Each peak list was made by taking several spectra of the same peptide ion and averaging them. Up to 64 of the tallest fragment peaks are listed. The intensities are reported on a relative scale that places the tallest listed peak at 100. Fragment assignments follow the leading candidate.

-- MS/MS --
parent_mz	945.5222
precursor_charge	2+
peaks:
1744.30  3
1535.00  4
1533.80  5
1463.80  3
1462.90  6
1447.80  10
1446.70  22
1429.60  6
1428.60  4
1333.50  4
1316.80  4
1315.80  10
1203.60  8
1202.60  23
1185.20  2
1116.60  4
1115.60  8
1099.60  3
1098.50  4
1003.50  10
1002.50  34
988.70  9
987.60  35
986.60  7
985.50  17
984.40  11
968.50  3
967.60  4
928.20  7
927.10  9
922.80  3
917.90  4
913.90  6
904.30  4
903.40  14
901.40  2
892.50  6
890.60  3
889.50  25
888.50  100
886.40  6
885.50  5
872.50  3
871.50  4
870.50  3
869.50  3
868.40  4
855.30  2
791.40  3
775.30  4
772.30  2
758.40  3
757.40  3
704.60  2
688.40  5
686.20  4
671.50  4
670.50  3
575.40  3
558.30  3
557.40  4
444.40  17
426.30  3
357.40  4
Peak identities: 426.30 y4-H2O, 444.40 y4, 575.40 b5, 688.40 b6, 757.40 b7-H2O, 775.30 b7, 791.40 y7, 870.50 y8-H2O, 871.50 y8-NH3, 885.50 b8-H2O, 886.40 b8-NH3, 888.50 y8, 889.50 y8 isotope, 903.40 b8, 904.30 b8 isotope, 984.40 b9-H2O, 985.50 b9-NH3, 986.60 b9-NH3 isotope, 987.60 y9, 988.70 y9 isotope, 1002.50 b9, 1003.50 b9 isotope, 1099.60 b10, 1115.60 y10, 1116.60 y10 isotope, 1202.60 y11, 1203.60 y11 isotope, 1315.80 y12, 1316.80 y12 isotope, 1446.70 b13, 1447.80 b13 isotope, 1462.90 y13, 1463.80 y13 isotope, 1533.80 b14, 1535.00 b14 isotope
ID: LNAEFLSQVPSFISPLK (almost certain, 99%)
Modifications: none | Chemical formula: C89H140N20O25 | Protein match: U2 small nuclear ribonucleoprotein A' (lea1, Q9USX8) | Protein positions: 3-19 | Residues the ladder does not order: L1-E4, S11-I13, P15-K17

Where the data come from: The material is from Schizosaccharomyces pombe. These are CID spectra. Expect fragment mass errors of up to 0.5 m/z.